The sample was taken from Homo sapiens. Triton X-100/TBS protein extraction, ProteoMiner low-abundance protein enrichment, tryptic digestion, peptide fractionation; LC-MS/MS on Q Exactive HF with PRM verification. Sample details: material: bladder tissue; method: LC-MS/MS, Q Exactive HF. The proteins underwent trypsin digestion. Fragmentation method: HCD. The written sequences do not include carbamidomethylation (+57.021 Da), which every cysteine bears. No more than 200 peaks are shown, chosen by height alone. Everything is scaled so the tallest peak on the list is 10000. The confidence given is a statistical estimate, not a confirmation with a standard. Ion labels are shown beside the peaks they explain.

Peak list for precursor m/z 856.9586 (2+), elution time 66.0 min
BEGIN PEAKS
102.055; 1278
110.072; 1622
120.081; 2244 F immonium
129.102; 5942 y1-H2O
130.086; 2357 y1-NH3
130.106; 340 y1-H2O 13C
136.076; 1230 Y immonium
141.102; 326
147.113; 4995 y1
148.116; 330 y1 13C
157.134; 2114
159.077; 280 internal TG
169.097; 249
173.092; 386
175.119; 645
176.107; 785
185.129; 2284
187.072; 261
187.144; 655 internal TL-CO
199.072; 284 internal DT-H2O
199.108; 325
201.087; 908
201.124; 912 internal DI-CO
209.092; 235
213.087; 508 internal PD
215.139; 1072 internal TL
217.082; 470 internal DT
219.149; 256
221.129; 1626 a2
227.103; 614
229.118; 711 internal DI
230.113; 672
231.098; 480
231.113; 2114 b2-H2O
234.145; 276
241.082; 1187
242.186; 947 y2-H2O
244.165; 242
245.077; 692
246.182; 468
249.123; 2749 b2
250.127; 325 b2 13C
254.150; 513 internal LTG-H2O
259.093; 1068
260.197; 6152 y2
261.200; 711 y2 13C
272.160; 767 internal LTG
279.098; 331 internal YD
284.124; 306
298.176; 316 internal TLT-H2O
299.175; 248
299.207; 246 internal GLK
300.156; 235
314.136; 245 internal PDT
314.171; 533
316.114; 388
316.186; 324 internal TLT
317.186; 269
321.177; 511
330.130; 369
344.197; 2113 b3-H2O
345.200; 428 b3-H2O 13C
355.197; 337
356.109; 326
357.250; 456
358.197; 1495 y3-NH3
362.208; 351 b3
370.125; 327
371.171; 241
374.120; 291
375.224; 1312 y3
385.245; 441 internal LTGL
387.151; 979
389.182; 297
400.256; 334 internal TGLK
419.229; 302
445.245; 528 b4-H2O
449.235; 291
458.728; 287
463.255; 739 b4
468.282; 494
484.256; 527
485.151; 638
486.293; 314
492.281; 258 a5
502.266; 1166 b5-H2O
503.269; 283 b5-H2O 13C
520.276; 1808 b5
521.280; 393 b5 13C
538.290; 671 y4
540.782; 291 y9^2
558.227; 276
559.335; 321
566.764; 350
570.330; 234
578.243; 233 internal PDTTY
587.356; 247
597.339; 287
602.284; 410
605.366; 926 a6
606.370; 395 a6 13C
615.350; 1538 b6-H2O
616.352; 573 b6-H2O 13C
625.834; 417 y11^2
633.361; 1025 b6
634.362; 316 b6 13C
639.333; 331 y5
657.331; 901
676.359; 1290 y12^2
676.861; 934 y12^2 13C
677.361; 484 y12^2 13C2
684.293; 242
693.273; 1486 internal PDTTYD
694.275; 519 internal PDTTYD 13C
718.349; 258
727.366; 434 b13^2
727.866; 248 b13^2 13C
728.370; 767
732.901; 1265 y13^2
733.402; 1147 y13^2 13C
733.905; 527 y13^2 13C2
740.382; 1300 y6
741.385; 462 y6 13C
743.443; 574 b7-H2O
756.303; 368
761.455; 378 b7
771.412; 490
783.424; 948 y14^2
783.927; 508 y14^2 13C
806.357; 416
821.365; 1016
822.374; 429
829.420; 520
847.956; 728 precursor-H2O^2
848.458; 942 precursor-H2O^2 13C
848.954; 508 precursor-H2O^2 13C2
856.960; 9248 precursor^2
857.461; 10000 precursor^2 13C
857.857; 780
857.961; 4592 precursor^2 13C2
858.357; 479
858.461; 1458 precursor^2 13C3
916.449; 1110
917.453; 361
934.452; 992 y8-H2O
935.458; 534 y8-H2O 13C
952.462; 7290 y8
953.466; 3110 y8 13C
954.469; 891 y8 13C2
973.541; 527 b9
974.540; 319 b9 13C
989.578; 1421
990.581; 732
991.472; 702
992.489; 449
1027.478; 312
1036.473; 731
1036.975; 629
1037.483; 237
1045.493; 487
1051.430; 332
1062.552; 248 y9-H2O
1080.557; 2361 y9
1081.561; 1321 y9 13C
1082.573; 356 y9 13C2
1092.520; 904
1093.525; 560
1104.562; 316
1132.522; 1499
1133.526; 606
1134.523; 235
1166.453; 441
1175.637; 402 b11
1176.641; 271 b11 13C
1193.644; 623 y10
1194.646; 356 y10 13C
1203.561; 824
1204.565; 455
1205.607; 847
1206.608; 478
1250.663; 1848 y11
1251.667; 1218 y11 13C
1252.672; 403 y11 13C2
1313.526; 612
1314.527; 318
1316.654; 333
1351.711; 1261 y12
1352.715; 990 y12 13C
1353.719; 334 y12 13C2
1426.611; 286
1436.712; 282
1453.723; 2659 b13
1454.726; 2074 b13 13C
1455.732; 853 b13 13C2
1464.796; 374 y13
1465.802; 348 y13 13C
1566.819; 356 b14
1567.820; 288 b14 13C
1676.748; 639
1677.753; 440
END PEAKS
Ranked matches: {"FTLTGLKPDTTYDIK": "very strong, 99%"}
PTMs: none
Formula: C79H125N17O25
Calculated monoisotopic mass: 1711.9033 Da
Error: -0.4 ppm
Cleavages seen: 13 of 14
Protein match: Receptor-type tyrosine-protein phosphatase F (PTPRF, P10586)
Organism: Homo sapiens
Order not shown by the fragments: P8-D9